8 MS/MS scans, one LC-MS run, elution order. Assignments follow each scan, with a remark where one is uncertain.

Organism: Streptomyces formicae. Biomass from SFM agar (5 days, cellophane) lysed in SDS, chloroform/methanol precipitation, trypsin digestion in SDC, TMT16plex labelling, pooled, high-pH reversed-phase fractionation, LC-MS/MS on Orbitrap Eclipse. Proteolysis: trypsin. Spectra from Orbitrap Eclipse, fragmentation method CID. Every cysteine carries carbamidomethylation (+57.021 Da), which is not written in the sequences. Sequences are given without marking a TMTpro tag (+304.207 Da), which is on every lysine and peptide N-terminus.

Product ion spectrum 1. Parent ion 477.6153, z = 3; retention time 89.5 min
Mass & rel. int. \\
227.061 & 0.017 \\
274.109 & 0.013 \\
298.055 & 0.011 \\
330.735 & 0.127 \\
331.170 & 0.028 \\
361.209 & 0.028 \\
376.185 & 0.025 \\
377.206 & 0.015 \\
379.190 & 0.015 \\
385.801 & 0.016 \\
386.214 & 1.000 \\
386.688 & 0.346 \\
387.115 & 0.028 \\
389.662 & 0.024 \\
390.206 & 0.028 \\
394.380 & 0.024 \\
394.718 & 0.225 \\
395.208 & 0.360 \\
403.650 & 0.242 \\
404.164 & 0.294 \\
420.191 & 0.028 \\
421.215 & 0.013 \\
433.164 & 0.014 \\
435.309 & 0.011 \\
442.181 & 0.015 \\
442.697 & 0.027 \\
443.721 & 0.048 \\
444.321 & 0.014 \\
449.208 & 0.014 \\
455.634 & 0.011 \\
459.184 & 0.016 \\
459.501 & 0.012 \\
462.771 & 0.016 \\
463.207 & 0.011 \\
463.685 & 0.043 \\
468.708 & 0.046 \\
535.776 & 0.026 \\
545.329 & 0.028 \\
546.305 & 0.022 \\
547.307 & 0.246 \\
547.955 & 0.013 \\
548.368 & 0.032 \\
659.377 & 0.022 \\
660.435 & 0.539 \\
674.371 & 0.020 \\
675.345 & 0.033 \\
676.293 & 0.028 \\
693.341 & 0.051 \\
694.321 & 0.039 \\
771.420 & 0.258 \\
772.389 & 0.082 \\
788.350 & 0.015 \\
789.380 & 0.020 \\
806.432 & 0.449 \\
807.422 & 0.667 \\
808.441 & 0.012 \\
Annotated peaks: y_2 361.21; y_6-H2O 2+ 377.21; y_6 2+ 386.21; y_4 545.33; b_3 660.44; y_5 674.37; y_6 771.42
Candidate sequences:
* EILPEALWR: very likely, 95%

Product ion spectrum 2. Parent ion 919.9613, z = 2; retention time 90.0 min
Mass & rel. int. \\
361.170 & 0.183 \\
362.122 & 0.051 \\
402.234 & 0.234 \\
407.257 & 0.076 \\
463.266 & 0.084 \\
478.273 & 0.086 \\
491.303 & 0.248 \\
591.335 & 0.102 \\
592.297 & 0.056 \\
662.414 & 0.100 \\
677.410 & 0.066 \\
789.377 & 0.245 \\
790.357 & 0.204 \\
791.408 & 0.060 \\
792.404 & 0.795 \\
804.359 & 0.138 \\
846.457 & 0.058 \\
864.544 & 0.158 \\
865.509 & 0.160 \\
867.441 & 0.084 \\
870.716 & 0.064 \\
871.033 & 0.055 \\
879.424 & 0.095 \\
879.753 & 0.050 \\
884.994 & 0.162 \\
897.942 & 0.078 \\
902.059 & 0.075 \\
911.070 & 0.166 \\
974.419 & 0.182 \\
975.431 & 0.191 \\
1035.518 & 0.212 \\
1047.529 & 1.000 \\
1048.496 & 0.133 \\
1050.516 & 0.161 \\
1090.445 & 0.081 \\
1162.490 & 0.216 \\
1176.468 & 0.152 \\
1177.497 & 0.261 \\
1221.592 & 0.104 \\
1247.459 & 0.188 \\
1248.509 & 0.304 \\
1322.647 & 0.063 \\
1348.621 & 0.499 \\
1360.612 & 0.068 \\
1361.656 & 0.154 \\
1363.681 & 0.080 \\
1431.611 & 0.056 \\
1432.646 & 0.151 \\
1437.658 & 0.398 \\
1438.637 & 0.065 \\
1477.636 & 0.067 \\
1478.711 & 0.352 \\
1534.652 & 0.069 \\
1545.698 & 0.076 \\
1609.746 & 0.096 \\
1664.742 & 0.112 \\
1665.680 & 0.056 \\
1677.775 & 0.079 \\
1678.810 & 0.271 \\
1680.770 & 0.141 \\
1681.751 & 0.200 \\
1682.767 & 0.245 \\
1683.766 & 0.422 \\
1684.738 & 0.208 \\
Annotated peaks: y_3 402.23; b_1 491.30; b_3 792.40; b_6 1035.52; y_9 1047.53; b_7 1221.59; b_8 1322.65; y_11 1348.62; b_9 1437.66; b_11 1664.74
Candidate sequences:
* WWDGSVWTDQVR: near certain, 98%

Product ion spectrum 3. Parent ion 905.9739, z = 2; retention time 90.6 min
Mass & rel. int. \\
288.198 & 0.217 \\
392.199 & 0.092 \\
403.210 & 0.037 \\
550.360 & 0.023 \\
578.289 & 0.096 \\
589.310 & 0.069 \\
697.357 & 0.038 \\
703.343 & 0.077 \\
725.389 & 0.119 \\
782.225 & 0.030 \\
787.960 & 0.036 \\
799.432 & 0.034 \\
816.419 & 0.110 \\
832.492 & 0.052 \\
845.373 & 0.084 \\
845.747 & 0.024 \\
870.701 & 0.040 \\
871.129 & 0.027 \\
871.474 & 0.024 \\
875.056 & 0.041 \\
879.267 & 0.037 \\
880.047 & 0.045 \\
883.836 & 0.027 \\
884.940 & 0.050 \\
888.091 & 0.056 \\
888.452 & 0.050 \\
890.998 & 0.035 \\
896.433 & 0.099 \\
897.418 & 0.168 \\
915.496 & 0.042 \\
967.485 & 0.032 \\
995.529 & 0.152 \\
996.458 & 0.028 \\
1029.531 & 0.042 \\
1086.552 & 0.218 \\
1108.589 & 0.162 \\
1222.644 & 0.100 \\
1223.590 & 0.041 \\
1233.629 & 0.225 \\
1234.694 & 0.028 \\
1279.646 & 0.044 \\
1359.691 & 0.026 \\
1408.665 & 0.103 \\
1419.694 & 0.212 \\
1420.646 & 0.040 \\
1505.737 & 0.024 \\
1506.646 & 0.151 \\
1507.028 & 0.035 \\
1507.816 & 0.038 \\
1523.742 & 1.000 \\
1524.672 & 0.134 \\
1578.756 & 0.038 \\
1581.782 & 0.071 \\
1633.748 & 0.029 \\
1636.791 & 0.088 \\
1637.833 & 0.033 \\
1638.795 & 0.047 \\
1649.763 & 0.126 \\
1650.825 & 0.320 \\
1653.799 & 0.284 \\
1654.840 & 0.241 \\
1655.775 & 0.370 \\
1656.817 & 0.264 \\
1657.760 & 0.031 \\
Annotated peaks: y_2 288.20; y_5 589.31; y_6 703.34; b_3 725.39; y_7 816.42; b_5 896.43; y_8 915.50; b_6 995.53; y_9 1029.53; y_10 1086.55; b_7 1108.59; b_8 1222.64; y_11 1233.63; b_9 1279.65; b_10 1408.67; y_12 1419.69; b_11-H2O 1505.74; b_11 1523.74; b_12 1636.79
Candidate sequences:
* SWFGNVLNGEDLR: near certain, 99%

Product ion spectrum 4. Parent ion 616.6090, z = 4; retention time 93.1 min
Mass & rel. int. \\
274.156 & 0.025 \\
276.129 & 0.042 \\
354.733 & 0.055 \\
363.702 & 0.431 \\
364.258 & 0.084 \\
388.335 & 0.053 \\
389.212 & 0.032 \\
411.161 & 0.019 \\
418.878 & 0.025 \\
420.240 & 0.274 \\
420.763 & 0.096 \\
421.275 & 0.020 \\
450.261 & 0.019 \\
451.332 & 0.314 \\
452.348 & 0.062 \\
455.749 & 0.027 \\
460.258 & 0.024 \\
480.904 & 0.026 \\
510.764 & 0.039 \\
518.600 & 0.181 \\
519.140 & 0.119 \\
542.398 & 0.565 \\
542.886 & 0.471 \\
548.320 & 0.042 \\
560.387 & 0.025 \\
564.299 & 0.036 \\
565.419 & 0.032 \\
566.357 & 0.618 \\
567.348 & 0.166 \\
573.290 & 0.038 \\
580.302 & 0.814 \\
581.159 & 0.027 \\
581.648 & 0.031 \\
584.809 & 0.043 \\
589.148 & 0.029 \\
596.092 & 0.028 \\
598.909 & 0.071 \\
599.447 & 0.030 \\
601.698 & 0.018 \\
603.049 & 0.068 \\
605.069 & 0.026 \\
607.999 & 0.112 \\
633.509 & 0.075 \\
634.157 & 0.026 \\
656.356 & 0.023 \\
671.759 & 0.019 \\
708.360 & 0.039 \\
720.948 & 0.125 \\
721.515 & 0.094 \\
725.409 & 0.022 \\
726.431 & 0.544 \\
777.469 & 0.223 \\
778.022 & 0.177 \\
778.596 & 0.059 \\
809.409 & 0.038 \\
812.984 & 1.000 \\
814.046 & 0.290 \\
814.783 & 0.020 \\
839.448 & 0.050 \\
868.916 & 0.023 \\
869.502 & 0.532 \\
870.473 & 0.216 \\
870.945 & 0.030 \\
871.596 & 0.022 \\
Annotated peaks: y_3 2+ 363.70; y_4 2+ 420.24; y_1 451.33; y_5 2+ 455.75; y_2-H2O 548.32; y_2 566.36; y_3-H2O 708.36; b_11 2+ 720.95; b_12 2+ 777.47; b_13 2+ 812.98; y_4 839.45; b_14 2+ 869.50
Candidate sequences:
* TVLVVTHSVAELAICDK: toss-up, 60%
* TVLVVTHSVAELALCDK: long shot, 30%

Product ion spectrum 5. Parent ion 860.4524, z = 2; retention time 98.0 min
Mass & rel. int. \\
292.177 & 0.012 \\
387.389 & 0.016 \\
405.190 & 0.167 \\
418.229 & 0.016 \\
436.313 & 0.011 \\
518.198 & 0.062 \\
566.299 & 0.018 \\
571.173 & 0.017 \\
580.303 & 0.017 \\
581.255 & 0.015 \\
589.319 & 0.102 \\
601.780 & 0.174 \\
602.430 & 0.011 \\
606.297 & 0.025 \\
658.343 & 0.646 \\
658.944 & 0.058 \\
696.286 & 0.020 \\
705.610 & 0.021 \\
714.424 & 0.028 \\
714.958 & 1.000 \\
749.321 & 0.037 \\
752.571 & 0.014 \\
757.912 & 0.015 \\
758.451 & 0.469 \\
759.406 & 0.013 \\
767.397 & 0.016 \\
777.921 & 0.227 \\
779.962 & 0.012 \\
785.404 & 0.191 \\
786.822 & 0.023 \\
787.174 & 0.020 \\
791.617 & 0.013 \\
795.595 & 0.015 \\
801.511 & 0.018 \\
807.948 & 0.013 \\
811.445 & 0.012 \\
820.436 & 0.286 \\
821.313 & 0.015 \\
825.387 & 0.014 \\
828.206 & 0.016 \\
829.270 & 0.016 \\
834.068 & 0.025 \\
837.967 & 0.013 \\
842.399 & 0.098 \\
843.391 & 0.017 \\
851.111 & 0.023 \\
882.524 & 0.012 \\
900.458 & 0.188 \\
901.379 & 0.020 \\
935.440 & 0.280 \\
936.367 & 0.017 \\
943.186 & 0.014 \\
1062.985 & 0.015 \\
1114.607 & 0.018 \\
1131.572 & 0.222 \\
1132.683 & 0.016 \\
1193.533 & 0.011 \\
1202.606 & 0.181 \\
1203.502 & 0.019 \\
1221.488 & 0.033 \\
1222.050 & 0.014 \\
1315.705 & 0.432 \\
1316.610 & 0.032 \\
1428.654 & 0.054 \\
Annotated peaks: y_4 405.19; y_6 589.32; b_3 606.30; y_8-H2O 767.40; y_8 785.40; b_5 820.44; y_9 900.46; b_6 935.44; y_11 1114.61; b_8 1131.57; b_9 1202.61; b_10 1315.71
Candidate sequences:
* GDETLDPVALLSGE: very likely, 90%

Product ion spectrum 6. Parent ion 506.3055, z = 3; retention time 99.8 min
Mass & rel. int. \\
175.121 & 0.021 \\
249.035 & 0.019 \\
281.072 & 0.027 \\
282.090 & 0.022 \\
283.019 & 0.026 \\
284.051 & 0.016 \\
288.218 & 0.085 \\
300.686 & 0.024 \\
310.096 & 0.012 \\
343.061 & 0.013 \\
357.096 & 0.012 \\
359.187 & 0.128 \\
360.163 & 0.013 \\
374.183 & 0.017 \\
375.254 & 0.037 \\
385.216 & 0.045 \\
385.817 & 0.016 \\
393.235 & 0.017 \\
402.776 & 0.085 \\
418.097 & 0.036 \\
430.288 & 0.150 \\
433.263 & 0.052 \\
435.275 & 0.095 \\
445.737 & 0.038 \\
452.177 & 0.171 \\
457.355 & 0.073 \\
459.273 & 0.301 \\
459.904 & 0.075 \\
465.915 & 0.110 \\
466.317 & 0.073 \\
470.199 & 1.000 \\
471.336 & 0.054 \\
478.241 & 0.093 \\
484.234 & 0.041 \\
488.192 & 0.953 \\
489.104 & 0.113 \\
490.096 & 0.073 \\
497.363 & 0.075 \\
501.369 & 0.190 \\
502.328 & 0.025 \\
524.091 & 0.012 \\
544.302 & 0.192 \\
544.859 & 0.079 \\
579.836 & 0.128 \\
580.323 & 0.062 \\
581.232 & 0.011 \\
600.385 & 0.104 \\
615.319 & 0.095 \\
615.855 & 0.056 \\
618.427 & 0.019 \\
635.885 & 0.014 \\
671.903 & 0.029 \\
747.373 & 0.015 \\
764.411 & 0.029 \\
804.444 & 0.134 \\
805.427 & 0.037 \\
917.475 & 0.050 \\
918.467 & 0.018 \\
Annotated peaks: y_1 175.12; y_6 2+ 300.69; y_4 430.29; y_6 600.39; b_5 804.44
Candidate sequences:
* EALEGLVAAALR: very likely, 85%

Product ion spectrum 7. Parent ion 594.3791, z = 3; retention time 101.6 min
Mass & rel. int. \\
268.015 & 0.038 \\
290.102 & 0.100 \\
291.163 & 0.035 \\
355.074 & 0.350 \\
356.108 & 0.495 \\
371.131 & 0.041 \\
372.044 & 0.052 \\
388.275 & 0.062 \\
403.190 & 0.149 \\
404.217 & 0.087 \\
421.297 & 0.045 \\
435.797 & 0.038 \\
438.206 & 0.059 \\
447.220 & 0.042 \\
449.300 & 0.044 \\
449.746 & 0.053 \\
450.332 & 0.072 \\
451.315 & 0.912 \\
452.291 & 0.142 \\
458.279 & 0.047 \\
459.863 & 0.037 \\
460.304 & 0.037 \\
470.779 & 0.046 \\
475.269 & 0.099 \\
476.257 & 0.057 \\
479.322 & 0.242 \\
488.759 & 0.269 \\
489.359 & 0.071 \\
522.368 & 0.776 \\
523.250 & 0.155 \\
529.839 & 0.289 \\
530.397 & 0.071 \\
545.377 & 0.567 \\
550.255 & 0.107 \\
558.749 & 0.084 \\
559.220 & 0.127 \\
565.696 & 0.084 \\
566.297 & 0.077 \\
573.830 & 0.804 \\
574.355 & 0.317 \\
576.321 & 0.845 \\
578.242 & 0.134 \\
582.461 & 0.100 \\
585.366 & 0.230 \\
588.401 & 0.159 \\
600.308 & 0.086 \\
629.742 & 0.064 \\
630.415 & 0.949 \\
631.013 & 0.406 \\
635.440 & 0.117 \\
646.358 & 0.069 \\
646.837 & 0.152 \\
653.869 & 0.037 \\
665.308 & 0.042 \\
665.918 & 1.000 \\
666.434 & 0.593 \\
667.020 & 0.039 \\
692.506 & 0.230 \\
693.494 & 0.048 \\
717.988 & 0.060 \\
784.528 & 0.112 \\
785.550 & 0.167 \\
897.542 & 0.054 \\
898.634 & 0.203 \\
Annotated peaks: y_1 451.32; a_2 489.36; y_2 522.37; b_3 588.40; y_3 635.44
Candidate sequences:
* LVALAM[Oxidation]GLGLAK: very likely, 90%

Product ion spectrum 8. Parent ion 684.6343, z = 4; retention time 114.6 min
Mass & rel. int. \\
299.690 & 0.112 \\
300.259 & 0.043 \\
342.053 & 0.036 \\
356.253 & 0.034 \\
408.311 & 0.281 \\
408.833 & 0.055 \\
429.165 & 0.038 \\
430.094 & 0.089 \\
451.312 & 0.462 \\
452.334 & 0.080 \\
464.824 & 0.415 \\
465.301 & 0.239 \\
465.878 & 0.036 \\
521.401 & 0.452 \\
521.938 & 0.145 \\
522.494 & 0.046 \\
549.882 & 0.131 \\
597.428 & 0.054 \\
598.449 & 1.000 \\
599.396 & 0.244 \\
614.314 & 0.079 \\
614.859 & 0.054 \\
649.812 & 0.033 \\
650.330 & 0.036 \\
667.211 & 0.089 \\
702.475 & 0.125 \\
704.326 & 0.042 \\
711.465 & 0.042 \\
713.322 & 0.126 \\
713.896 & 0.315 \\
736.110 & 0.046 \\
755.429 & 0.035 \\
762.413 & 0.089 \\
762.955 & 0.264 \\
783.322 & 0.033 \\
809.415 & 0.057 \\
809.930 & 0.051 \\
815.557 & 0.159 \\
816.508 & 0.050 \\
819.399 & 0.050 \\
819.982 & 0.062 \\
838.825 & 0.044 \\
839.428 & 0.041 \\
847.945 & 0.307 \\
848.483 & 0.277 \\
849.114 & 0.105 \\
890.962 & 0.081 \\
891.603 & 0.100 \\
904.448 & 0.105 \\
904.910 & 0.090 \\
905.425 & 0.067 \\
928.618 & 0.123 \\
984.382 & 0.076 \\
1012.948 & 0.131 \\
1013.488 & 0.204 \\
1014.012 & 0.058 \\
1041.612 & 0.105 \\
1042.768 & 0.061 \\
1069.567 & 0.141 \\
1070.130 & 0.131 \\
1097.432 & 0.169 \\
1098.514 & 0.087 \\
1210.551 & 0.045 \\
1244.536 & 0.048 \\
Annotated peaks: y_2 2+ 299.69; y_3 2+ 356.25; y_1 451.31; b_4 702.48; y_3 711.47; b_5 815.56; y_10 2+ 819.40; y_11-NH3 2+ 839.43; y_11 2+ 847.95; y_12 2+ 904.45; b_6 928.62
Candidate sequences:
* IVANLLLGEQDFYDEIFK: very likely, 90%